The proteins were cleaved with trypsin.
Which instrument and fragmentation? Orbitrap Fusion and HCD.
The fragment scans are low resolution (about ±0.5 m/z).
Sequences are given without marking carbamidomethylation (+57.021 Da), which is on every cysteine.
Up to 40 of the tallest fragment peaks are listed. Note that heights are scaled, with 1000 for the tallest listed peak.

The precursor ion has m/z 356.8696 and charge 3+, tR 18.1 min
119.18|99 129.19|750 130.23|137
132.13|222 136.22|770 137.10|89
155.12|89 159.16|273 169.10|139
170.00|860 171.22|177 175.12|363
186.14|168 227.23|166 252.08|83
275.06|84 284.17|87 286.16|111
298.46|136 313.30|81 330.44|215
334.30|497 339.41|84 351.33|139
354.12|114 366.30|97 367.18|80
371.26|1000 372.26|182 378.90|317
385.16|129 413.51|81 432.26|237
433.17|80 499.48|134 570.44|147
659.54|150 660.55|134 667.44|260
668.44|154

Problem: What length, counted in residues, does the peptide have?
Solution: Number of residues: 10.

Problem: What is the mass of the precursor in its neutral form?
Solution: 1067.587 Da, which is the difference m/z − 1.00728 multiplied by 3.

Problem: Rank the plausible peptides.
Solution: WGGTPAKPVR
Conf.: near certain, 99%

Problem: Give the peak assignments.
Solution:
| m/z | ion |
|---|---|
| 159.16 | immonium W |
| 175.12 | y1 |
| 334.30 | y6(2+) |
| 371.26 | y3 |
| 372.26 | y3 iso1 |
| 385.16 | y7(2+) or b4-NH3 |
| 413.51 | y8(2+) |
| 499.48 | y4 |
| 570.44 | y5 or b6 |
| 667.44 | y6 |

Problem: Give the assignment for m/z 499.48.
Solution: The annotation at m/z 499.48 is y4, which stands for the last 4 residues (KPVR), charge 1+.

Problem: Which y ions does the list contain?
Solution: y1, y3, y4, y6 and y8.

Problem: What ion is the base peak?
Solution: m/z 371.26: y3, the last 3 residues (PVR), charge 1+.